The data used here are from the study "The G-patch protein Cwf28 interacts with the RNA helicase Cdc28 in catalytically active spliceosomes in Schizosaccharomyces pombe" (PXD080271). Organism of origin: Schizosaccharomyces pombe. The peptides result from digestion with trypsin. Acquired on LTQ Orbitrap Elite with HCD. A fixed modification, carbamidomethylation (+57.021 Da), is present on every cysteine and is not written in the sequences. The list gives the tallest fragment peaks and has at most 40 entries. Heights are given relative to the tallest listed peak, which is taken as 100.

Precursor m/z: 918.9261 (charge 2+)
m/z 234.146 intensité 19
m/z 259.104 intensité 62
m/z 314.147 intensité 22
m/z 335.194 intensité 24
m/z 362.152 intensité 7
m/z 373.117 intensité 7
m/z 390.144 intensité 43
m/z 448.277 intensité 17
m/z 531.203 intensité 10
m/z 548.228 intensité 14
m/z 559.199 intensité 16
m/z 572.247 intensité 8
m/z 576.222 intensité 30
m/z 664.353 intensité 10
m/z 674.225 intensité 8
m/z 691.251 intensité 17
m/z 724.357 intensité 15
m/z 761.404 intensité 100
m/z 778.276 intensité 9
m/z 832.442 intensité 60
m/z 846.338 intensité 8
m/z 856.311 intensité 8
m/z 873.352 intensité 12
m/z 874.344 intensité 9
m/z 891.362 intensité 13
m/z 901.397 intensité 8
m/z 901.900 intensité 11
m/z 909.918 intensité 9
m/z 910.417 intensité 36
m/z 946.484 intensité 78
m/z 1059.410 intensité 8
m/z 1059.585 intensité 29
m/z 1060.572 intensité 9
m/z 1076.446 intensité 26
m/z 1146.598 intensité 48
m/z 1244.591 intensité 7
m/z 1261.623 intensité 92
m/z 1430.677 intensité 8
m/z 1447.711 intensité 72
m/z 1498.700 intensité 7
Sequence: SGNMWDSLNAPSELTSK
Estimated confidence: confident, 99%
Modifications: none | Chemical formula: C77H121N21O29S | Calculated mass: 1835.8360 Da | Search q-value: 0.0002 | Protein match: GYF domain-containing protein mpd2 (mpd2, O36025) | Position in protein: 76-92 | Protein's organism: Schizosaccharomyces pombe | Measured neutral mass: 1835.838 Da
Peak annotations: 234.15 [y2], 259.10 [b3], 335.19 [y3], 362.15 [a4], 373.12 [b4-NH3], 390.14 [b4], 448.28 [y4], 548.23 [a5], 559.20 [b5-NH3], 576.22 [b5], 664.35 [y6], 674.23 [b6-NH3], 691.25 [b6], 724.36 [y13^2+], 761.40 [y7], 778.28 [b7], 832.44 [y8], 873.35 [b8-H2O], 874.34 [b8-NH3], 891.36 [b8], 909.92 [precursor-H2O^2+], 910.42 [precursor-NH3^2+], 946.48 [y9], 1059.41 [b10-NH3], 1076.45 [b10], 1146.60 [y11], 1244.59 [y12-NH3], 1261.62 [y12], 1430.68 [y13-NH3], 1447.71 [y13]